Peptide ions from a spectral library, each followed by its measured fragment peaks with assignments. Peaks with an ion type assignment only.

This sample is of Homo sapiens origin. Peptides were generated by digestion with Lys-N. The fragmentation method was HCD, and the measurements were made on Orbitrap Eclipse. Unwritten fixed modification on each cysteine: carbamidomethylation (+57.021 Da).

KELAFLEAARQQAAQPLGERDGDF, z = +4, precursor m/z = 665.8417
(120.08,29) <imm(F)>
(166.09,6) <y1>
(183.15,21) <int. PL-CO>
(211.14,6) <int. PL>
(240.13,5) <b2-H2O>
(442.27,7) <b4>
(503.23,34) <y9++>
(558.26,8) <y10-H2O++>
(589.33,21) <b5>
(629.35,15) <b11++>
(684.37,5) <b12-H2O++>
(684.87,5) <b12-NH3++>
(693.38,39) <b12++>
(702.42,10) <b6>
(728.90,43) <b13++>
(738.29,6) <y6>
(755.40,9) <b14-H2O++>
(764.42,58) <b14++>
(795.32,84) <y7>
(828.44,25) <b15++>
(828.94,30) <b15++ M+1>
(831.46,10) <b7>
(908.41,29) <y8>
(1005.46,100) <y9>
P(correct): 99%